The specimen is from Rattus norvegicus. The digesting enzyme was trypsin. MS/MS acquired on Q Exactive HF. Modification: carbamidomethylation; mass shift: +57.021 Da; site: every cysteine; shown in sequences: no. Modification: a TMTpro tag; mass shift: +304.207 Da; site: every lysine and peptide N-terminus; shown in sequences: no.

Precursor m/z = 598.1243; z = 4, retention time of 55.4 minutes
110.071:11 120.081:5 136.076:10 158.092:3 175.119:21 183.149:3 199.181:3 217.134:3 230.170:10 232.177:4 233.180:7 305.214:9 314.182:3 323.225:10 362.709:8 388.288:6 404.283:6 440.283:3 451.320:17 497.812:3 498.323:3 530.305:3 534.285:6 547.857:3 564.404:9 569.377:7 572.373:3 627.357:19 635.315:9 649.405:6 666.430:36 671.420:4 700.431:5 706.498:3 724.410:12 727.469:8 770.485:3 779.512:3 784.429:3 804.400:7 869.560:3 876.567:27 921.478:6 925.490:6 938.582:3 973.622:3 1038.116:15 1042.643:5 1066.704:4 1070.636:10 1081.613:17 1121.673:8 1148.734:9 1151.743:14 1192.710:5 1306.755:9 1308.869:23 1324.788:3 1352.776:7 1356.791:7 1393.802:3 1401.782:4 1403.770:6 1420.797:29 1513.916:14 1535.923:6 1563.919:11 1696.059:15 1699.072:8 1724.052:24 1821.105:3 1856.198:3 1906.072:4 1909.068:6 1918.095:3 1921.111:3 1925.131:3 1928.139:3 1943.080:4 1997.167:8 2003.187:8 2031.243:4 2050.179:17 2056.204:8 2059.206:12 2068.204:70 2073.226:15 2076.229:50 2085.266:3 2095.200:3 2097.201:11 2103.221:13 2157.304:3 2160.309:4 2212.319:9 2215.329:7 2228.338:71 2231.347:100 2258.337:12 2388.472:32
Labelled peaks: {"175.119": "y1", "569.377": "y5", "666.430": "y6", "779.512": "y7", "876.567": "y8", "1308.869": "y9", "1856.198": "y11", "534.285": "b2", "1081.613": "b4", "1513.916": "b5", "1724.052": "b7", "1821.105": "b8", "2031.243": "b10", "158.092": "y1-NH3", "649.405": "y6-NH3", "1696.059": "a7", "305.214": "whole tag"}
Peptide candidates: {"NDKDKPLPPLLAR": 0.99}
Modified residues: only the fixed ones; Elemental formula: C90[13C]21H188N22[15N]6O28; Intensity explained: 20%; Backbone bonds with an ion: 8 of 12; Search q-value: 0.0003; From protein: Chromodomain-helicase-DNA-binding protein 4 (Chd4, E9PU01); Protein positions: 1394-1406; Species: Rattus norvegicus; Stretches of unproven order: N1-D2, K3-D4, P9-L10, L11-A12